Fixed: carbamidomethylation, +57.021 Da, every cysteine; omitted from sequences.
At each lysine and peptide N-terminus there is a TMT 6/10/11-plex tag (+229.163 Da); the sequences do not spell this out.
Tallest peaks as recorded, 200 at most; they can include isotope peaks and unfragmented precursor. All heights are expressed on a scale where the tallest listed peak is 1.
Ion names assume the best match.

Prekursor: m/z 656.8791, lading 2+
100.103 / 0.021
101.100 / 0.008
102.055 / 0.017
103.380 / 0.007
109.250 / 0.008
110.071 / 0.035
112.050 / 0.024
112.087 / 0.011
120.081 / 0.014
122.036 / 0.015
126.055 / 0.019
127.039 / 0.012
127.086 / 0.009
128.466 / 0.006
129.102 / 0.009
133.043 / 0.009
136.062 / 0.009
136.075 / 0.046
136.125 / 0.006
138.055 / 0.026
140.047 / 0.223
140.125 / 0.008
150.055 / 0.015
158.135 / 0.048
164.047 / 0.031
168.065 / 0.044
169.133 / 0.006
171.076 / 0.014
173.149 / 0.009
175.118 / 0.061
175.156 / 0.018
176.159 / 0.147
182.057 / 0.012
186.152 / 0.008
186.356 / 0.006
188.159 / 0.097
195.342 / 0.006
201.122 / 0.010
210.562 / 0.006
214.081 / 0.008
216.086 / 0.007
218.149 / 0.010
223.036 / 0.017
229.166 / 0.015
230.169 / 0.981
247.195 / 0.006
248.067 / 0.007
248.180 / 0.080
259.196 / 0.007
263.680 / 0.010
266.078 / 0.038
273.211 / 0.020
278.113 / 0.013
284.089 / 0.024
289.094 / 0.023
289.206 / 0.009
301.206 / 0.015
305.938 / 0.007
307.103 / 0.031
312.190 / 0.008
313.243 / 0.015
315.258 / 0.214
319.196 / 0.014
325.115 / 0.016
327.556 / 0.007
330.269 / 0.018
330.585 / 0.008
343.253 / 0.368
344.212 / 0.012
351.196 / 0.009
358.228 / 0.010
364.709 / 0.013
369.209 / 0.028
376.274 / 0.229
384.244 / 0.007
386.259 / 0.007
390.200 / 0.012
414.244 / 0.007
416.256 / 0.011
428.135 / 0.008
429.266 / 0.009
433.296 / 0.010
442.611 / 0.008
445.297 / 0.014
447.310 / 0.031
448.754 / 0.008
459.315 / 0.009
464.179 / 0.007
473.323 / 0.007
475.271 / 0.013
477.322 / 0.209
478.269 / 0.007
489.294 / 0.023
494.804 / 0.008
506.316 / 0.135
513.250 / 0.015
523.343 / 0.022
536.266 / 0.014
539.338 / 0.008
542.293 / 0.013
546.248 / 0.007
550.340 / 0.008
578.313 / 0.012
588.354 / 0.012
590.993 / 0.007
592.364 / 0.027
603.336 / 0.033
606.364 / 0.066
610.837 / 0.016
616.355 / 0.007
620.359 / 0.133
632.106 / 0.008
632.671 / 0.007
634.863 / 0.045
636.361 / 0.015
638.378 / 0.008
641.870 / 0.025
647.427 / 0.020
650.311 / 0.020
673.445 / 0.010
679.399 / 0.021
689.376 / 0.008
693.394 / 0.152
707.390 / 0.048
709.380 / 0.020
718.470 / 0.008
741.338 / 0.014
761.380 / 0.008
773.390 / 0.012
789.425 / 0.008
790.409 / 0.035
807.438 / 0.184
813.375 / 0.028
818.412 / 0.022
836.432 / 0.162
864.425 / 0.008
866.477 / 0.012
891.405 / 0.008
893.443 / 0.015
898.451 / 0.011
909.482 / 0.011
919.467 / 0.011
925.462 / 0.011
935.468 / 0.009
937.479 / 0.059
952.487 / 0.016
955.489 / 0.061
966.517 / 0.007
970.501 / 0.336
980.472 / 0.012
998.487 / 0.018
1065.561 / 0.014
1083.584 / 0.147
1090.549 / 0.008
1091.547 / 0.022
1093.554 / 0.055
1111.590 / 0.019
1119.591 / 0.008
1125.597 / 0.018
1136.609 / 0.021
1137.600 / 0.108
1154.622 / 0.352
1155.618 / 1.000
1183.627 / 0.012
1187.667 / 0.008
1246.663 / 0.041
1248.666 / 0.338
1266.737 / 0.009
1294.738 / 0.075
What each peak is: 376.274 [y1 +K]; 477.322 [y2 +T]; 606.364 [y3 +E]; 693.394 [y4 +S]; 807.438 [y5 +N]; 970.501 [y6 +Y]; 343.253 [b1 +L]; 506.316 [b2 +Y]; 620.359 [b3 +N]; 707.390 [b4 +S]; 836.432 [b5 +E]; 937.479 [b6 +T]; 459.315 [y2-H2O]; 588.354 [y3-H2O]; 789.425 [y5-H2O]; 790.409 [y5-NH3]; 952.487 [y6-H2O]; 603.336 [b3-NH3]; 689.376 [b4-H2O]; 919.467 [b6-H2O]; 315.258 [a1]; 592.364 [a3]; 679.399 [a4]; 909.482 [a6]; 102.055 [E immonium]; 136.075 [Y immonium]; 230.169 [cleaved tag]
Peptide call: LYNSETK
Certainty: 0.99
Elemental formula: C53[13C]8H99N11[15N]2O18 | Error: -0.3 ppm | Matched intensity: 44% | Backbone bonds with an ion: 6 of 6 | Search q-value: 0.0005 | Measured neutral mass: 1311.744 Da | Residues the ladder does not order: none

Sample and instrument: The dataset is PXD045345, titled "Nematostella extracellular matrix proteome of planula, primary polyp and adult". The sample comes from Nematostella vectensis. Sample details: material: decellularized mesoglea (extracellular matrix). The peptides come from proteins digested with trypsin. The instrument was Q Exactive.